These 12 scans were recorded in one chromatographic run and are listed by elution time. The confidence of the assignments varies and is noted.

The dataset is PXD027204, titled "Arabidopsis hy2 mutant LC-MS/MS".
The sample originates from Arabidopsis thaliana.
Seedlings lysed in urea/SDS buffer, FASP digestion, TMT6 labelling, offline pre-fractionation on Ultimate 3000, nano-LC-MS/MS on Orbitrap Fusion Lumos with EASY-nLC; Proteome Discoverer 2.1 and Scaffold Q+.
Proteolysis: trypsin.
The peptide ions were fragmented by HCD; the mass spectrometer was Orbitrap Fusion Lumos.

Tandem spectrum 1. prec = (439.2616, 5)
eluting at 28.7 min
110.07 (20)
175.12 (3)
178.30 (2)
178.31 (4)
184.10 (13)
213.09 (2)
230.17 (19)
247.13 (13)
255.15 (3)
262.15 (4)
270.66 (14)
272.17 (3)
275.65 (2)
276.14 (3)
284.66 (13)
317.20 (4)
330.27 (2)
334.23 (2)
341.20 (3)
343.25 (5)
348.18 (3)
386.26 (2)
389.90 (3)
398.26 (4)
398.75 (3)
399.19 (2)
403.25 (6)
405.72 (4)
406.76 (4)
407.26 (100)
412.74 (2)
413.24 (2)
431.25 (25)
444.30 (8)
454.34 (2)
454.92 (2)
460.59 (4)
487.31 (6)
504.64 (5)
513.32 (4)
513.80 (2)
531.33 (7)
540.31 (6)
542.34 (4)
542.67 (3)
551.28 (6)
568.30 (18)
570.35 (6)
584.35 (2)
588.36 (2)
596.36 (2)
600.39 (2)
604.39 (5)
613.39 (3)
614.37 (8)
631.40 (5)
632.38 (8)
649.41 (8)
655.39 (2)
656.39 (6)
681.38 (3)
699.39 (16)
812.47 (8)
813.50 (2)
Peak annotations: 175.12 y1+ +R, 272.17 y2+ +P, 407.26 y5++ +PSK[TMT6plex], 504.64 y9+++, 317.20 b1+ +[TMT6plex]-S, 431.25 b2+ +N, 568.30 b3+ +H, 284.66 b3++, 341.20 b4++ +L, 405.72 b5++ +E, 584.35 b6++ +K[TMT6plex], 389.90 b6+++, 460.59 b8+++ +PD, 255.15 y2-NH3+, 398.26 y5-H2O++, 398.75 y5-NH3++, 413.24 b2-H2O+, 551.28 b3-NH3+, 275.65 b3-H2O++, 276.14 b3-NH3++, 403.25 a2+, 540.31 a3+, 213.09 int PD, 487.31 int EK[TMT6plex], 570.35 int K[TMT6plex]PD, 600.39 int LEK[TMT6plex], 699.39 int EK[TMT6plex]PD, 110.07 immonium H, 230.17 whole tag
Peptide: [TMT6plex]-SNHLEK[TMT6plex]PDPSK[TMT6plex]PR
Probability correct: 0.99
Measured neutral mass: 2191.272 Da; Termini: one end was not made by the enzyme; Order not shown by the fragments: P7-D8, P9-K11

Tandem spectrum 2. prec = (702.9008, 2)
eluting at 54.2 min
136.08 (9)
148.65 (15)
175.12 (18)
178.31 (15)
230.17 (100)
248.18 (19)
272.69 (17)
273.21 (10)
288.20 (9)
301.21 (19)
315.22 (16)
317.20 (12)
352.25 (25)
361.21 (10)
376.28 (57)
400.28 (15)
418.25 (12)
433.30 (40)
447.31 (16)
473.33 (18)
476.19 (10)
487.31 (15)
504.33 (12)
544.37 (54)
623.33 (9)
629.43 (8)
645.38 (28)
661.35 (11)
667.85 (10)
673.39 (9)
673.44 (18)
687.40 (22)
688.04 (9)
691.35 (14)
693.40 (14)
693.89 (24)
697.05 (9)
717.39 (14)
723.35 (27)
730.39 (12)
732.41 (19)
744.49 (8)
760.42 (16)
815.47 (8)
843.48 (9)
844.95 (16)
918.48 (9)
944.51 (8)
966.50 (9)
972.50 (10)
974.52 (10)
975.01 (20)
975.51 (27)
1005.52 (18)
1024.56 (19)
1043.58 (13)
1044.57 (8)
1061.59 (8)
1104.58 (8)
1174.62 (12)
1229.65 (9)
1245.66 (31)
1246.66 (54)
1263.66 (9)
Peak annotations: 376.28 y1+ +K[TMT6plex], 433.30 y2+ +G, 645.38 y4+ +PD, 732.41 y5+ +S, 918.48 y6+ +W, 1005.52 y7+ +S, 1104.58 y8+ +V, 301.21 b1+ +[TMT6plex]-A, 400.28 b2+ +V, 487.31 b3+ +S, 673.39 b4+ +W, 760.42 b5+ +S, 972.50 b7+ +PD, 273.21 a1+, 693.89 precursor-H2O++, 230.17 whole tag
Peptide: [TMT6plex]-AVSWSPDGK[TMT6plex]
Probability correct: 0.99
Measured neutral mass: 1403.787 Da; Termini: one end was not made by the enzyme; Order not shown by the fragments: P6-D7

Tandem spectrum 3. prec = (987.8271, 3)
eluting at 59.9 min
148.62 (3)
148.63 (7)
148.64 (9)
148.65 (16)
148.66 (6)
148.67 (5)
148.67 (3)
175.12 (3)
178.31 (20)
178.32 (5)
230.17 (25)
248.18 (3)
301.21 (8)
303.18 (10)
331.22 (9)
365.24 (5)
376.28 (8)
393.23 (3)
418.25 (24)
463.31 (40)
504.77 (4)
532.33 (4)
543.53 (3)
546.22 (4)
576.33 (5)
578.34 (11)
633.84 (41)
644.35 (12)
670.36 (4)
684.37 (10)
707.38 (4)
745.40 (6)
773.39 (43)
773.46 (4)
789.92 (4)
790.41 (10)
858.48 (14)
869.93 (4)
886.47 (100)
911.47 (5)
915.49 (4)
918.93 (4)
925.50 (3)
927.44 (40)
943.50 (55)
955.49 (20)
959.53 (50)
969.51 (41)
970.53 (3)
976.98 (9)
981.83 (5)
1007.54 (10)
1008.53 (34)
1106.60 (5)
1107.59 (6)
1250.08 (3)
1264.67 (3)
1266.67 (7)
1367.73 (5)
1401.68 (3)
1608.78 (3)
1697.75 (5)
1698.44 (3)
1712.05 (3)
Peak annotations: 376.28 y1+ +K[TMT6plex], 463.31 y2+ +S, 578.34 y3+ +N[Deamidated], 707.38 y4+ +E, 911.47 y6+ +GF, 1008.53 y7+ +P, 504.77 y7++, 1107.59 y8+ +V, 301.21 b1+ +[TMT6plex]-A, 576.33 b7++, 1266.67 b8+ +D, 633.84 b8++, 1367.73 b9+ +T, 684.37 b9++, 789.92 b11++ +PN, 869.93 b12++ +C[Carbamidomethyl], 927.44 b13++ +D, 976.98 b14++ +V, 918.93 b13-NH3++, 981.83 precursor-NH3+++, 546.22 int PGFEN[Deamidated], 230.17 whole tag
Peptide: [TMT6plex]-AYGSGK[TMT6plex]EDTPNC[Carbamidomethyl]DVPGFEN[Deamidated]SK[TMT6plex] as its M+1 isotope
Probability correct: 0.90
Measured neutral mass: 2960.459 Da (M+1 peak); Order not shown by the fragments: Y2-E7, P10-N11, G16-F17

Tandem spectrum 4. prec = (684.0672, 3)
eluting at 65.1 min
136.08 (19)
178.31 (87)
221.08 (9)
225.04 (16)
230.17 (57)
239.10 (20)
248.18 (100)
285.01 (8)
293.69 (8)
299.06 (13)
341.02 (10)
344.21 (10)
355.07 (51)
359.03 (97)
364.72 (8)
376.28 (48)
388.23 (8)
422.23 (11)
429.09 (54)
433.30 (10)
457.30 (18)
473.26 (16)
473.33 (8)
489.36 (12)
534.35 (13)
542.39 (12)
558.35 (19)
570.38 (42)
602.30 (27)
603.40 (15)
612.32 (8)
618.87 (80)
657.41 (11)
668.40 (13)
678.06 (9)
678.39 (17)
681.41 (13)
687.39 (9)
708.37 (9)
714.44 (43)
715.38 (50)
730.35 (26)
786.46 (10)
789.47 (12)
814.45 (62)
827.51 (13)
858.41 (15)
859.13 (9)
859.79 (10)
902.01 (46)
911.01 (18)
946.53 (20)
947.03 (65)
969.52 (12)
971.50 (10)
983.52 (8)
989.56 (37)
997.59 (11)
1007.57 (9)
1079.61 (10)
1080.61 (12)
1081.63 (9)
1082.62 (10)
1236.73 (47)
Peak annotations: 376.28 y1+ +K[TMT6plex], 489.36 y2+ +L, 344.21 b1+ +[TMT6plex]-N, 457.30 b2+ +L, 558.35 b3+ +T, 678.06 precursor-NH3+++, 230.17 whole tag, 678.39 precursor-NH3+++ M+1
Peptide: [TMT6plex]-NLTRLDDVQEFLK[TMT6plex] as its M+1 isotope
Probability correct: 0.35
Measured neutral mass: 2049.180 Da (M+1 peak)

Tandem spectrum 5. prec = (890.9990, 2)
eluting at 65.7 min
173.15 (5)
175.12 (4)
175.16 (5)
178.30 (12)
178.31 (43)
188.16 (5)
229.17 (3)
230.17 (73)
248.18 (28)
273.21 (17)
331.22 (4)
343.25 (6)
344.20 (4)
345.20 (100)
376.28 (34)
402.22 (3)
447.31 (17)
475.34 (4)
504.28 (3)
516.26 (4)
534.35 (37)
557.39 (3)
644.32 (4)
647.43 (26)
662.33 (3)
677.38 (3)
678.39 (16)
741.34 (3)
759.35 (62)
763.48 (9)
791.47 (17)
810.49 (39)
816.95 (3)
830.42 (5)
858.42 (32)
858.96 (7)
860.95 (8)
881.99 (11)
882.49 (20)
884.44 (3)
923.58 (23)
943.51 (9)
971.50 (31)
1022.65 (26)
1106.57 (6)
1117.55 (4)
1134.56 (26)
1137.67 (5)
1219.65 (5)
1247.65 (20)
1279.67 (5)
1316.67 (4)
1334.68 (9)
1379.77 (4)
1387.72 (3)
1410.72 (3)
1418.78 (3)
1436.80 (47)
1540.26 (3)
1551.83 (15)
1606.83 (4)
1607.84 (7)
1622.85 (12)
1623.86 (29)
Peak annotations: 376.28 y1+ +K[TMT6plex], 447.31 y2+ +A, 534.35 y3+ +S, 647.43 y4+ +L, 810.49 y5+ +Y, 923.58 y6+ +I, 1022.65 y7+ +V, 1137.67 y8+ +D, 1379.77 y10+ +NQ, 1436.80 y11+ +G, 345.20 b1+ +[TMT6plex]-N[Deamidated], 402.22 b2+ +G, 516.26 b3+ +N, 644.32 b4+ +Q, 759.35 b5+ +D, 858.42 b6+ +V, 971.50 b7+ +I, 1134.56 b8+ +Y, 1247.65 b9+ +L, 1334.68 b10+ +S, 1418.78 y11-H2O+, 741.34 b5-H2O+, 1117.55 b8-NH3+, 1316.67 b10-H2O+, 1387.72 b11-H2O+, 830.42 a6+, 943.51 a7+, 1106.57 a8+, 1219.65 a9+, 881.99 precursor-H2O++, 882.49 precursor-NH3++, 230.17 whole tag
Peptide: [TMT6plex]-N[Deamidated]GNQDVIYLSAK[TMT6plex]
Probability correct: 0.50
Close rivals: [TMT6plex]-N[Deamidated]GNQDVLYLSAK[TMT6plex], 0.50
Measured neutral mass: 1779.983 Da

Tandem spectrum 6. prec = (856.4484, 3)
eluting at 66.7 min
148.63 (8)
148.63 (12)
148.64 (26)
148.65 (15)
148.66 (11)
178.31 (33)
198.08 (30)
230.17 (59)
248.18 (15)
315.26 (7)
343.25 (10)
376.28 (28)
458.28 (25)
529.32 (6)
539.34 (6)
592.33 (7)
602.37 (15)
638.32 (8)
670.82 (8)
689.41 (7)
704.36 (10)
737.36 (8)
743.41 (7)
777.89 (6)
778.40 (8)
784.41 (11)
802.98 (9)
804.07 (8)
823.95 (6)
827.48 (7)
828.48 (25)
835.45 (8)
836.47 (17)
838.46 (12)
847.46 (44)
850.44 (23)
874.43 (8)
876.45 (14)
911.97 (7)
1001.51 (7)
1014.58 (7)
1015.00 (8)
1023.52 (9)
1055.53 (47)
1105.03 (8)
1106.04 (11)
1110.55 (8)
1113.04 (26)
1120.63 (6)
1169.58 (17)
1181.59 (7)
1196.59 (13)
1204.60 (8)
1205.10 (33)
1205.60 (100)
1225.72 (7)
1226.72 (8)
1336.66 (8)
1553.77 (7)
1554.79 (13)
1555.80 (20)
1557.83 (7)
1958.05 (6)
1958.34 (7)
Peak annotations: 376.28 y1+ +K[TMT6plex], 539.34 y2+ +Y, 847.46 y10++, 911.97 y11++ +E, 1055.53 y14++ +ASE, 1113.04 y15++ +D, 343.25 b1+ +[TMT6plex]-I, 458.28 b2+ +D, 529.32 b3+ +A, 874.43 b6+ +SEE, 784.41 b10++, 1015.00 b14++, 835.45 y5-H2O+, 315.26 a1+, 850.44 precursor-H2O+++, 230.17 whole tag
Peptide: [TMT6plex]-IDASEEANK[TMT6plex]EFANEYK[TMT6plex] with a sodium ion in place of a proton (+21.982 Da) (unlocalised)
Probability correct: 0.90
Measured neutral mass: 2566.323 Da

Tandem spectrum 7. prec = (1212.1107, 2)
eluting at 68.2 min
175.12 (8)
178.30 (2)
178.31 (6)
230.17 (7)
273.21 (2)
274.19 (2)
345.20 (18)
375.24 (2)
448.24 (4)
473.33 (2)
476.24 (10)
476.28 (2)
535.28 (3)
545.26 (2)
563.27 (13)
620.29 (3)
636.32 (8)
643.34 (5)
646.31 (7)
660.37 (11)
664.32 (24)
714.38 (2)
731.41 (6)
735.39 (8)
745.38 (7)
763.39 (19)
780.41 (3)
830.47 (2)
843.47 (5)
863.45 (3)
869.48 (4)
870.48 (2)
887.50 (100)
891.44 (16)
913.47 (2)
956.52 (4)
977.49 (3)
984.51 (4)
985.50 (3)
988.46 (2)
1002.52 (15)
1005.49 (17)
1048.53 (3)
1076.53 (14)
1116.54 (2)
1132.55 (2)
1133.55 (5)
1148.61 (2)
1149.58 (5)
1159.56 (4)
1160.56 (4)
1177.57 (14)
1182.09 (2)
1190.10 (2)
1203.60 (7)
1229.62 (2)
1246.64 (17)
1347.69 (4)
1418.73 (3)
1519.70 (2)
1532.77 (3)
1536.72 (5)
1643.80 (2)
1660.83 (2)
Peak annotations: 175.12 y1+ +R, 274.19 y2+ +V, 375.24 y3+ +T, 476.28 y4+ +T, 660.37 y6+ +PS, 731.41 y7+ +A, 830.47 y8+ +V, 887.50 y9+ +G, 1002.52 y10+ +N[Deamidated], 1149.58 y11+ +F, 1246.64 y12+ +P, 1347.69 y13+ +T, 1418.73 y14+ +A, 1532.77 y15+ +N, 1660.83 y16+ +Q, 345.20 b1+ +[TMT6plex]-D, 476.24 b2+ +M, 563.27 b3+ +S, 664.32 b4+ +T, 763.39 b5+ +V, 891.44 b6+ +Q, 1005.49 b7+ +N, 1076.53 b8+ +A, 1177.57 b9+ +T, 1536.72 b12+ +PFN[Deamidated], 643.34 y6-NH3+, 714.38 y7-NH3+, 869.48 y9-H2O+, 870.48 y9-NH3+, 984.51 y10-H2O+, 985.50 y10-NH3+, 1229.62 y12-NH3+, 1643.80 y16-NH3+, 545.26 b3-H2O+, 646.31 b4-H2O+, 745.38 b5-H2O+, 988.46 b7-NH3+, 1159.56 b9-H2O+, 1160.56 b9-NH3+, 1519.70 b12-NH3+, 448.24 a2+, 535.28 a3+, 636.32 a4+, 735.39 a5+, 863.45 a6+, 977.49 a7+, 1048.53 a8+, 1203.60 precursor-NH3++, 230.17 whole tag
Peptide: [TMT6plex]-DMSTVQNATPFN[Deamidated]GVAPSTTVR
Probability correct: 0.99
Measured neutral mass: 2422.207 Da; Order not shown by the fragments: P16-S17

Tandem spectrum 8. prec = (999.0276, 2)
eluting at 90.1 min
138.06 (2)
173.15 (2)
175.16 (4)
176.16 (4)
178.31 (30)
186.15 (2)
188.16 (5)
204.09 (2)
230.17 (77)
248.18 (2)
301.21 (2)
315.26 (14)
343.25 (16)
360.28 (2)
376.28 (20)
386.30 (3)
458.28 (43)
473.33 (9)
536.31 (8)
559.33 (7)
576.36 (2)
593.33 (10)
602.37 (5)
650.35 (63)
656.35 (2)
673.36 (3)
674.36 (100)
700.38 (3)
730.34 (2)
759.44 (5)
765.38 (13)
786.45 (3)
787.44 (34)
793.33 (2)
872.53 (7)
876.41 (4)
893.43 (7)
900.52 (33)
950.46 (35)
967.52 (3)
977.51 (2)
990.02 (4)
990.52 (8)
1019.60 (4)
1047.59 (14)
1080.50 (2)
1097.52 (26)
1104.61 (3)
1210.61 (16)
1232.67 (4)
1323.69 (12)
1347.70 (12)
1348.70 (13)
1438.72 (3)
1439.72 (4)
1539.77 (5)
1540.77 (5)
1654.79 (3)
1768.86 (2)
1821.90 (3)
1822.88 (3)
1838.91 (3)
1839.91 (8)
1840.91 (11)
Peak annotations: 376.28 y1+ +K[TMT6plex], 536.31 y2+ +C[Carbamidomethyl], 593.33 y3+ +G, 650.35 y4+ +G, 765.38 y5+ +N[Deamidated], 893.43 y6+ +Q, 950.46 y7+ +G, 1097.52 y8+ +F, 1210.61 y9+ +L, 1323.69 y10+ +I, 1438.72 y11+ +D, 1539.77 y12+ +T, 1654.79 y13+ +D, 343.25 b1+ +[TMT6plex]-L, 458.28 b2+ +D, 559.33 b3+ +T, 674.36 b4+ +D, 787.44 b5+ +I, 900.52 b6+ +L, 1047.59 b7+ +F, 1104.61 b8+ +G, 1232.67 b9+ +Q, 1347.70 b10+ +N[Deamidated], 876.41 y6-NH3+, 1080.50 y8-NH3+, 656.35 b4-H2O+, 315.26 a1+, 759.44 a5+, 872.53 a6+, 1019.60 a7+, 990.02 precursor-H2O++, 990.52 precursor-NH3++, 230.17 whole tag, 1348.70 b10+ M+1, 1439.72 y11+ M+1, 1540.77 y12+ M+1
Peptide: [TMT6plex]-LDTDILFGQN[Deamidated]GGC[Carbamidomethyl]K[TMT6plex]
Probability correct: 0.99
Measured neutral mass: 1996.041 Da; Order not shown by the fragments: none

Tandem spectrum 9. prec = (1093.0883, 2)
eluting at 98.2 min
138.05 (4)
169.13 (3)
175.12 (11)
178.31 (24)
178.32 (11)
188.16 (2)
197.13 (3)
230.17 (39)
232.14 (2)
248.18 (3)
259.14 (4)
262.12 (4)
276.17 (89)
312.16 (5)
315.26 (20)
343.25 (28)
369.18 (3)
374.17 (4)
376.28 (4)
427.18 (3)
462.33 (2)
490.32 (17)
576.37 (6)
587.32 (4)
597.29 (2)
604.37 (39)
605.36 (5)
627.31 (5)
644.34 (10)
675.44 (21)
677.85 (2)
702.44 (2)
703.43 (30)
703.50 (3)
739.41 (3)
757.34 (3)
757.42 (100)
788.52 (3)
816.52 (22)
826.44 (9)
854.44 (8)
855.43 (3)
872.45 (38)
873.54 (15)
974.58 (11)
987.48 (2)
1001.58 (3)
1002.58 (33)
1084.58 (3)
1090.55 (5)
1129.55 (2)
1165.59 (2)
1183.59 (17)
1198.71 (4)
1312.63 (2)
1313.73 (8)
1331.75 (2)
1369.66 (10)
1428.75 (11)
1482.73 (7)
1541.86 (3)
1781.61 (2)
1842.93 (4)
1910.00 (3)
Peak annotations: 175.12 y1+ +R, 276.17 y2+ +T, 587.32 y5+ +PVD, 644.34 y6+ +G, 757.42 y7+ +L, 872.45 y8+ +N[Deamidated], 987.48 y9+ +D, 1183.59 y11+ +PV, 1312.63 y12+ +E, 1369.66 y13+ +G, 1482.73 y14+ +L, 1842.93 y17+ +FNV, 343.25 b1+ +[TMT6plex]-I, 490.32 b2+ +F, 604.37 b3+ +N, 703.43 b4+ +V, 816.52 b5+ +L, 873.54 b6+ +G, 1002.58 b7+ +E, 1198.71 b9+ +PV, 1313.73 b10+ +D, 1428.75 b11+ +N[Deamidated], 1910.00 b16+, 259.14 y2-NH3+, 374.17 y3-NH3+, 627.31 y6-NH3+, 739.41 y7-H2O+, 854.44 y8-H2O+, 855.43 y8-NH3+, 1165.59 y11-H2O+, 315.26 a1+, 462.33 a2+, 576.37 a3+, 675.44 a4+, 974.58 a7+, 1084.58 precursor-NH3++, 169.13 int PV-CO, 197.13 int PV, 262.12 int FN, 312.16 int PVD, 369.18 int GPVD, 427.18 int PVDN[Deamidated], 597.29 int PVDN[Deamidated]LG, 230.17 whole tag
Peptide: [TMT6plex]-IFNVLGEPVDN[Deamidated]LGPVDTR
Probability correct: 0.99
From protein: ATP synthase subunit beta, chloroplastic (atpB, P19366); Position in protein: 110-127; Measured neutral mass: 2184.162 Da; Order not shown by the fragments: P8-V9, P14-D16

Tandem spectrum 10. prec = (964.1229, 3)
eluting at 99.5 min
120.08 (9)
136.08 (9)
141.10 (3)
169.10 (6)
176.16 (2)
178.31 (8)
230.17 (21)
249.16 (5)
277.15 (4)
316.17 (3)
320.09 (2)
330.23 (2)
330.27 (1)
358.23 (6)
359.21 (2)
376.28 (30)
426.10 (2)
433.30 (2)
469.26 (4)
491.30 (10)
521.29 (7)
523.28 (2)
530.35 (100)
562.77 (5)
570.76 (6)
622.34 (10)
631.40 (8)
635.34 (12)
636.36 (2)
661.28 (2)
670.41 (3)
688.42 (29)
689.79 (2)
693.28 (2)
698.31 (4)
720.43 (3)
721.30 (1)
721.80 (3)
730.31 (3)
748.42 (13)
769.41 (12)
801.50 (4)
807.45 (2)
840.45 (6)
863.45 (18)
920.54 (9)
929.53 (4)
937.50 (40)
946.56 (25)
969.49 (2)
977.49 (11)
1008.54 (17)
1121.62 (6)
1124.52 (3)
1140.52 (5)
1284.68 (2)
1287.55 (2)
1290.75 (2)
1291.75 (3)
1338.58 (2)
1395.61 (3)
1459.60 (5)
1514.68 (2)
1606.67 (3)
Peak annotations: 376.28 y1+ +K[TMT6plex], 491.30 y2+ +D, 622.34 y3+ +M, 769.41 y4+ +F, 840.45 y5+ +A, 937.50 y6+ +P, 469.26 y6++, 1008.54 y7+ +A, 1121.62 y8+ +I, 1284.68 y9+ +Y, 358.23 b1+ +[TMT6plex]-Q, 521.29 b2+ +Y, 635.34 b3+ +N, 748.42 b4+ +L, 863.45 b5+ +D, 977.49 b6+ +N, 1140.52 b7+ +M[Dioxidation], 1287.55 b8+ +M[Oxidation], 1459.60 b10+ +DG, 1606.67 b11+ +F, 1338.58 b9-CH4SO+, 1395.61 b10-CH4SO+, 330.23 a1+, 720.43 a4+, 141.10 int AP-CO, 169.10 int AP, 249.16 int YI-CO, 277.15 int YI, 316.17 int PAF, 320.09 int M[Oxidation]DG, 426.10 int M[Dioxidation]M[Oxidation]D, 120.08 immonium F, 136.08 immonium Y, 230.17 whole tag
Peptide: [TMT6plex]-QYNLDNM[Dioxidation]M[Oxidation]DGFYIAPAFMDK[TMT6plex]
Probability correct: 0.90
Measured neutral mass: 2889.347 Da; Order not shown by the fragments: D9-G10

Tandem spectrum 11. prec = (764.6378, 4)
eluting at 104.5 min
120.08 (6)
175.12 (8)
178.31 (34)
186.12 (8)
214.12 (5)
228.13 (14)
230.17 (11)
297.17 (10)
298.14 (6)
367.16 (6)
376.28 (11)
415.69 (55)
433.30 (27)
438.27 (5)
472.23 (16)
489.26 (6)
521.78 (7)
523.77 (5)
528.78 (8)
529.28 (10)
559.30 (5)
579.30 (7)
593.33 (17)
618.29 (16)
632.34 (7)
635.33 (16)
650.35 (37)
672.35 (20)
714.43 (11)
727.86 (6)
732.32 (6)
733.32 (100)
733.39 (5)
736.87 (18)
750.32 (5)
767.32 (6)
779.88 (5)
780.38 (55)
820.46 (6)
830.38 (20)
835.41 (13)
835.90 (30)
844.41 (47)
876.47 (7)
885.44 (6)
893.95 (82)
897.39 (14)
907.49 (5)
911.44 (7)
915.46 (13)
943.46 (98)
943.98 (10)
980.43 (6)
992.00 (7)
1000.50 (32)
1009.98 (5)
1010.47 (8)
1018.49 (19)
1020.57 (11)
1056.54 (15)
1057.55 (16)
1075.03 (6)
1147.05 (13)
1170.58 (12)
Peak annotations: none
Peptide: not identified
Measured neutral mass: 3054.522 Da

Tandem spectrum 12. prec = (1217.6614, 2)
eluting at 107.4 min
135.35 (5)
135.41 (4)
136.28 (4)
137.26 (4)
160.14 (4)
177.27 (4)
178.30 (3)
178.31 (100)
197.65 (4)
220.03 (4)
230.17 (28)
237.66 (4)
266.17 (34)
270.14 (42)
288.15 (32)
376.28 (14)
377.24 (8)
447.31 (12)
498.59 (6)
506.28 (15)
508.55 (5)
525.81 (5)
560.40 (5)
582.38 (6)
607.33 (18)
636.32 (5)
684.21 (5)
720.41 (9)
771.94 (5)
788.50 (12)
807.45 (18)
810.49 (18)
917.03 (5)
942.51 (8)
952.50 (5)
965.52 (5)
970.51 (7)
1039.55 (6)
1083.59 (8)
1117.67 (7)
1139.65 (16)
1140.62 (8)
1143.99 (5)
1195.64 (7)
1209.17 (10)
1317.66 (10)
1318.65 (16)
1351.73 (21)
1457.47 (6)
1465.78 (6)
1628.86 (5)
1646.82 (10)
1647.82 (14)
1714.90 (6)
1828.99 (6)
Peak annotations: 376.28 y1+ +K[TMT6plex], 447.31 y2+ +A, 560.40 y3+ +L, 788.50 y5+ +VE, 1117.67 y8+ +LTD, 1351.73 y10+ +PD[Cation:Na], 1714.90 y13+ +SYL, 377.24 b1+ +[TMT6plex]-F, 506.28 b2+ +E, 607.33 b3+ +T, 720.41 b4+ +L, 807.45 b5+ +S, 970.51 b6+ +Y, 1083.59 b7+ +L, 1317.66 b9+ +PD[Cation:Na], 1646.82 b12+ +LTD, 952.50 b6-H2O+, 230.17 whole tag, 1647.82 b12+ M+1
Peptide: [TMT6plex]-FETLSYLPDLTDVELAK[TMT6plex] + a sodium ion in place of a proton (+21.982 Da) (site open)
Probability correct: 0.90
Measured neutral mass: 2433.308 Da